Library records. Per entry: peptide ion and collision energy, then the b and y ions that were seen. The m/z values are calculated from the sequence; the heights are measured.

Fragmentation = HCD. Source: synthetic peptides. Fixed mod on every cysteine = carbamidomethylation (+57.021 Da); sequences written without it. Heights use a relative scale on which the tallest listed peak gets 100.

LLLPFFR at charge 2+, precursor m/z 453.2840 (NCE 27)
-----
• peak 175.1190 / 4.2 = y1
• peak 227.1754 / 63.0 = b2
• peak 283.6579 / 19.0 = y4 2+
• peak 340.2595 / 7.2 = b3
• peak 566.3085 / 100.0 = y4
• peak 679.3926 / 38.4 = y5
• peak 792.4767 / 5.1 = y6
-----

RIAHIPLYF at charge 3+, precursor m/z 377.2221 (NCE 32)
-----
• peak 166.0863 / 64.5 = y1
• peak 239.6479 / 22.8 = b4 2+
• peak 296.1899 / 34.1 = b5 2+
• peak 341.2296 / 9.3 = b3
• peak 344.7163 / 31.2 = b6 2+
• peak 401.2583 / 4.9 = b7 2+
• peak 478.2885 / 100.0 = b4
• peak 591.3726 / 96.9 = b5
• peak 801.5094 / 5.4 = b7
-----

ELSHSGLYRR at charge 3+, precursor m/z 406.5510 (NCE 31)
-----
• peak 175.1190 / 18.5 = y1
• peak 243.1339 / 2.3 = b2
• peak 247.6453 / 0.8 = y3 2+
• peak 304.1874 / 0.7 = y4 2+
• peak 331.2201 / 0.4 = y2
• peak 332.6981 / 12.0 = y5 2+
• peak 376.2141 / 73.3 = y6 2+
• peak 444.7436 / 32.0 = y7 2+
• peak 488.2596 / 100.0 = y8 2+
• peak 494.2834 / 2.3 = y3
• peak 522.2671 / 3.4 = b9 2+
• peak 544.8016 / 11.5 = y9 2+
• peak 607.3674 / 0.7 = y4
• peak 664.3889 / 3.7 = y5
• peak 751.4210 / 8.3 = y6
-----